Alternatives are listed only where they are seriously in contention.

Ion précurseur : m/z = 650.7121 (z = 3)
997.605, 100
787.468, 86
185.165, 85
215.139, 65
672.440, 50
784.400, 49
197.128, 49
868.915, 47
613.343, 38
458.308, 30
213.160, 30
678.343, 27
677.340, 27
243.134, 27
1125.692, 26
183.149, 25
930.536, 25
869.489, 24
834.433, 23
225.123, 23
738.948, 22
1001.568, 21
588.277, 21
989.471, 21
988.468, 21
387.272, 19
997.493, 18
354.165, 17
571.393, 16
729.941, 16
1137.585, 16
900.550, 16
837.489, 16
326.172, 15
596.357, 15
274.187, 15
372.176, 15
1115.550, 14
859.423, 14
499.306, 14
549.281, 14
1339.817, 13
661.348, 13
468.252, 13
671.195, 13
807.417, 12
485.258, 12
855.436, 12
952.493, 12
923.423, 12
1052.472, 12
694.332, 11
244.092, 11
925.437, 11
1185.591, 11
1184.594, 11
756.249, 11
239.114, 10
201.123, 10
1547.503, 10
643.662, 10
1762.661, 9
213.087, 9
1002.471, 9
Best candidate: VINM(ox)HTIKPIDTLAIVR
Match probability: 99%
Calculated mass: 1949.1132 Da
Error: +0.6 ppm
Matched intensity: 50%
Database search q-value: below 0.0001
Protein match: Transketolase, C-terminal subunit (CT0804, Q8KE86)
Position in protein: 234-250
Measured neutral mass: 1949.114 Da
Fragment assignments:
y9: 997.61
y7: 787.47
a2: 185.17
int(TI): 215.14
y6: 672.44
int(TI-H2O): 197.13
y4: 458.31
b2: 213.16
y10: 1125.69
y15++: 869.49
y13++: 738.95
y3: 387.27
y5: 571.39
y13-H2O++: 729.94
y8: 900.55
y15-CH4SO++: 837.49
int(PID): 326.17
y2: 274.19
y9++: 499.31
b7-H2O: 807.42
b6-H2O: 694.33
int(HT): 239.11

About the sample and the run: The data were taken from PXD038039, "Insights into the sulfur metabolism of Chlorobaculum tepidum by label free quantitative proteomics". Species: Chlorobaculum tepidum TLS. The sample: material: whole cell lysate; time: 40 hours post incubation. The proteins were cleaved with trypsin. The data were collected using HCD fragmentation.